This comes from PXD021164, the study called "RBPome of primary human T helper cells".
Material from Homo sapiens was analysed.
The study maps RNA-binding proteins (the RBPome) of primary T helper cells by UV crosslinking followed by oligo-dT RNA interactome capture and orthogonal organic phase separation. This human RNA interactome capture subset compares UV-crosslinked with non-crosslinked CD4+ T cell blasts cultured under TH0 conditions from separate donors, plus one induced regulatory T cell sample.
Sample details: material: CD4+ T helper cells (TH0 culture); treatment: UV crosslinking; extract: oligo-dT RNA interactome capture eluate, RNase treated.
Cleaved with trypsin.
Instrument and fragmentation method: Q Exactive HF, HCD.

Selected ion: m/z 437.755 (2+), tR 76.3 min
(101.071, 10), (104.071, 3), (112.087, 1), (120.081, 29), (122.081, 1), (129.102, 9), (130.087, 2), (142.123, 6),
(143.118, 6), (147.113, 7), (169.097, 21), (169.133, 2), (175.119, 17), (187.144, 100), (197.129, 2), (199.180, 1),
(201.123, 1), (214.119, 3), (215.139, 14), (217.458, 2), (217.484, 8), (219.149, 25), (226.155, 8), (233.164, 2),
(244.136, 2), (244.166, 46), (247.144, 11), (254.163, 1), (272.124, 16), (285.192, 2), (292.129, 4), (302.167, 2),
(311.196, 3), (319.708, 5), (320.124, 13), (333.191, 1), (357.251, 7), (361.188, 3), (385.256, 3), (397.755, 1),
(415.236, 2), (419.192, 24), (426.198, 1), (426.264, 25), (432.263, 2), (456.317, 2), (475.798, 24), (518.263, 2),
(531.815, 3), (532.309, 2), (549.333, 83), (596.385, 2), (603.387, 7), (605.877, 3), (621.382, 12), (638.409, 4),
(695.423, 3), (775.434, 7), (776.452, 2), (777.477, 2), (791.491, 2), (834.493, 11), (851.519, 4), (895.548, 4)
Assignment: VD[Carbamidomethyl]FVIPK (0.80); else [Carbamidomethyl]-VDFVIPK (0.10)
Protein's organism: Homo sapiens | Neutral mass: 873.495 Da
Annotated peaks for the first candidate: imm(F) = 120.081, y(1)-H2O+ = 129.102, y(1)-NH3+ = 130.087, y(1)+ = 147.113, y(2)-H2O+ = 226.155, y(2)+ = 244.166, b(2)+ = 272.124, y(3)+ = 357.251, b(3)+ = 419.192, y(4)+ = 456.317, b(4)+ = 518.263, y(5)+ = 603.387, y(6)+ = 775.434